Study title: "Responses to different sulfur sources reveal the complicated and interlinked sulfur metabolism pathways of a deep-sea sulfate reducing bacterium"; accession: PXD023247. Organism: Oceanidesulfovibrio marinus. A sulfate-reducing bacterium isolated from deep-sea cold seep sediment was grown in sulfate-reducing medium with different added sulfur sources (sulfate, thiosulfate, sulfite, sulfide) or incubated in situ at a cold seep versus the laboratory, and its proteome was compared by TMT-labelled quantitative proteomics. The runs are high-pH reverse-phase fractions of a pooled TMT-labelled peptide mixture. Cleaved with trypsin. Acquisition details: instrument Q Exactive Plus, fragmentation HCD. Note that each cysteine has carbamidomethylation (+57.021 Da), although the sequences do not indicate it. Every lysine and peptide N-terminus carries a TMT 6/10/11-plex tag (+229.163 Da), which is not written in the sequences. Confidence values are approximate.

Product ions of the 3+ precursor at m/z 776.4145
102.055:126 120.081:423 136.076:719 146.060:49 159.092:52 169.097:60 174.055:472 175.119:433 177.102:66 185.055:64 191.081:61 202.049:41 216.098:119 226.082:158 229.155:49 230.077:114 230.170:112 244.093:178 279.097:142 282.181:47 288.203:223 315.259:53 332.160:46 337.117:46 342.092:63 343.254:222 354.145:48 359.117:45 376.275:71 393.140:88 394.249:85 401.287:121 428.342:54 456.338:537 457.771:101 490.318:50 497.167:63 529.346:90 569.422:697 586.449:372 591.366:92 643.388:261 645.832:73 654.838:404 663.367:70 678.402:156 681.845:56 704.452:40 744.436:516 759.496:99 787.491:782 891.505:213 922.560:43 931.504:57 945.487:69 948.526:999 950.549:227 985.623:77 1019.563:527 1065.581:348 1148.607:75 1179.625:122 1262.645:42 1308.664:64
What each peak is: 948.53 -> y8; 787.49 -> b4; 136.08 -> immonium Y; 569.42 -> b3; 456.34 -> b2; 1019.56 -> y9; 744.44 -> y6; 175.12 -> y1; 120.08 -> immonium F; 1065.58 -> b6; 643.39 -> y5; 950.55 -> b5; 288.20 -> y2; 343.25 -> b1; 891.51 -> y7; 244.09 -> internal NE; 226.08 -> internal NE-18; 279.10 -> internal YD; 102.06 -> immonium E; 1179.63 -> b7; 401.29 -> y3; 216.10 -> internal TN; 230.08 -> internal DN; 230.17 -> whole tag; 759.50 -> a4; 529.35 -> y4; 393.14 -> internal YDN; 1148.61 -> y10; 1308.66 -> b8; 497.17 -> internal W(diox)YD; 931.50 -> y8-17; 428.34 -> a2; 315.26 -> a1; 159.09 -> immonium W; 332.16 -> internal IW(diox); 359.12 -> internal DNE; 922.56 -> a5; 1262.65 -> y11
Peptide call: LIIW(diox)YDNEAGFTNQLLR - very likely, 90%
Molecular formula: C104[13C]4H164N25[15N]O31
Precursor mass error: +2.4 ppm
Intensity explained: 77%
From protein: Glyceraldehyde-3-phosphate dehydrogenase (gap, A0A6P1ZHM0)
Protein positions: 307-323
Protein's organism: Oceanidesulfovibrio marinus
Residues the ladder does not order: none